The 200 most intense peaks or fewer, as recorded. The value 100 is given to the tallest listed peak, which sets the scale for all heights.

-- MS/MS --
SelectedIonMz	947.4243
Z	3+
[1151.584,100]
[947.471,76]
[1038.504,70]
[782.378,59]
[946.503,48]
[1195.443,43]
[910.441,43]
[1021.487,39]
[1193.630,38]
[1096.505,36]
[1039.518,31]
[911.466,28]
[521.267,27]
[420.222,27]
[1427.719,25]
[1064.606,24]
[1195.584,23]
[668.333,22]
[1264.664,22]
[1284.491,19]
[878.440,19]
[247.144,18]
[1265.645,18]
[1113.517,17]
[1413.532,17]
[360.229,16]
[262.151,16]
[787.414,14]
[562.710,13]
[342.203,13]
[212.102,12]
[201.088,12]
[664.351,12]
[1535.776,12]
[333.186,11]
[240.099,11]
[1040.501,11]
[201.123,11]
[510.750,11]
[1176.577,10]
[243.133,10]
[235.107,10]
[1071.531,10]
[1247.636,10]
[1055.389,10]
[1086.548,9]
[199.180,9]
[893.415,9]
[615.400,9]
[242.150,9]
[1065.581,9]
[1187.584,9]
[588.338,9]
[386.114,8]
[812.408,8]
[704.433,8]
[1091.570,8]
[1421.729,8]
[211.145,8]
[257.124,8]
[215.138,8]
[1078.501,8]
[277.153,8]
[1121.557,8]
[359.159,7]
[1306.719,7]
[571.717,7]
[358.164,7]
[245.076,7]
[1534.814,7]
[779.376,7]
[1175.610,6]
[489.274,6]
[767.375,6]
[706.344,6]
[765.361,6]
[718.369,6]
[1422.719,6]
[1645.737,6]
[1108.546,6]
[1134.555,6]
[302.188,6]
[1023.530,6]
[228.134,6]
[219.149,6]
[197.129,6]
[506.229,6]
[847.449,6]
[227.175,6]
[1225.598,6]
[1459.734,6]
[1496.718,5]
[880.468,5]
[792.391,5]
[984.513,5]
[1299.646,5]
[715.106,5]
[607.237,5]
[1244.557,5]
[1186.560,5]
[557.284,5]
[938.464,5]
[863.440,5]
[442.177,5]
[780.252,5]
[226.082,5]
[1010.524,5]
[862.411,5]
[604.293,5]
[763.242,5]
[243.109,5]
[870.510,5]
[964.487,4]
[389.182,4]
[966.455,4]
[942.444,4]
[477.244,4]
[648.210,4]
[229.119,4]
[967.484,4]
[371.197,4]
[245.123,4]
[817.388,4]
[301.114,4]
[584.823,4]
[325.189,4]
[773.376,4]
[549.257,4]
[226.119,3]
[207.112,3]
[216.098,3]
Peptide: QNC(cam)FDDFQSAAEYLIQQNFTSASR
Confidence in the match: secure, 99%
Next best: -
Formula: C122H178N34O43S
Calculated mass: 2839.2508 Da
Precursor mass error: +0.1 ppm
Explained intensity: 42%
Backbone bonds with an ion: 15 of 23
Protein's organism: Danio rerio
Precursor neutral mass: 2839.251 Da
Fragment ions:
262.151	y2
333.186	y3
420.222	y4
521.267	y5
668.333	y6
782.378	y7
910.441	y8
1038.504	y9
1151.584	y10
1264.664	y11
1427.719	y12
243.109	b2
780.252	b6
1055.389	b8
1284.491	b11
1413.532	b12
245.123	y2-NH3
765.361	y7-NH3
893.415	y8-NH3
1021.487	y9-NH3
510.750	y9-H2O²⁺
1134.555	y10-NH3
1247.636	y11-NH3
226.082	b2-NH3
386.114	b3-NH3
648.210	b5-NH3
763.242	b6-NH3
1195.443	b10-H2O
199.180	internal LI-CO
201.088	internal AE
216.098	internal QS
227.175	internal LI
242.150	internal IQ
257.124	internal QQ
277.153	internal YL
359.159	internal SAAE

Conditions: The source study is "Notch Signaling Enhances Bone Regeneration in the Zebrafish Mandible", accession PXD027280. Sample: Danio rerio. Experimental condition: material: regenerating mandible tissue. Enzymatic digestion was performed using trypsin. The experiment used Q Exactive HF as its mass spectrometer. These are deconvoluted peaks, so an ion of higher charge, the precursor included, can appear at its 1+ m/z.